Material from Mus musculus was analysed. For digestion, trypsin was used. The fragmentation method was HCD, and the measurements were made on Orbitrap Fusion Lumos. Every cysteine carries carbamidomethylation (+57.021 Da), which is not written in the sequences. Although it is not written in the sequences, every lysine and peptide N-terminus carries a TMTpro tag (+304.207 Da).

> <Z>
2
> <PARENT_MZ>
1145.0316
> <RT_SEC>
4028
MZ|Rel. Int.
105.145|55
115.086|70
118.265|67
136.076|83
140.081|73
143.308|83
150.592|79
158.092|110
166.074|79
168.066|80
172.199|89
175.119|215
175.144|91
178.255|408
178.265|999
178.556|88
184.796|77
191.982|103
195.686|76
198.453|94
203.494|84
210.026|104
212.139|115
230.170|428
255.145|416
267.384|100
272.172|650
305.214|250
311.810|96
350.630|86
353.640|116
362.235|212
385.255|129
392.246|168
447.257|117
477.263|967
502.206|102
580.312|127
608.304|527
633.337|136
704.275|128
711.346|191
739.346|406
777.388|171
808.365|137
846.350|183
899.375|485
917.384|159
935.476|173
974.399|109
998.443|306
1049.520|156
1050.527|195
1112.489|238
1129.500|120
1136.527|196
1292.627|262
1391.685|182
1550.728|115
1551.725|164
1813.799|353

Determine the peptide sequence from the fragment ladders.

Taking the precursor at m/z 1145.0316 with its charge of 2+, we get a neutral mass of 2288.049 Da.

y ions in order from the C-terminus, measured from water plus a proton (19.018):
y1 175.119: +156.101 = R
y2 272.172: +97.053 = P
y3 385.255: +113.083 = L/I
y ion 935.476: +550.221 = a gap, not read here
y ion 1049.520: +114.044 = N
y ion 1550.728: +501.208 = a gap, not read here
What is left from the last y ion to MH+: 738.33 = a gap, not read here

In the b series, reading runs from the N-terminus and begins at a proton (1.007):
b1 362.235: +361.228 = G with the terminal +304.21
b2 477.263: +115.028 = D
b3 608.304: +131.041 = M
b4 739.346: +131.042 = M
b5 899.375: +160.029 = C(+57.02)
b6 998.443: +99.068 = V
b7 1112.489: +114.046 = N

Given the precursor mass, the b ion at 1112.489 and the y ion at 1049.520 break bonds that are 128.05 apart: Q

Partial sequence: GDMMCVNQN[gap 550.221]LPR. I and L are not distinguished.

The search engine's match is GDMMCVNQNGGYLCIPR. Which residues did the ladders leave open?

550.221: GGYLC(+57.02), 550.221 by calculation
The peptide's calculated mass is 2288.049 Da.

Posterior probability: 99%
Peaks accounted for:
* 175.119 = y1
* 272.172 = y2
* 385.255 = y3
* 935.476 = y8
* 1049.520 = y9
* 1550.728 = y13
* 362.235 = b1
* 477.263 = b2
* 608.304 = b3
* 739.346 = b4
* 899.375 = b5
* 998.443 = b6
* 1112.489 = b7
* 158.092 = y1-NH3
* 255.145 = y2-NH3
* 580.312 = a3
* 711.346 = a4
* 1136.527 = prec-NH3^2
* 502.206 = int. CVNQ
* 136.076 = immonium Y
* 305.214 = whole tag
* 1050.527 = y9+i
* 1551.725 = y13+i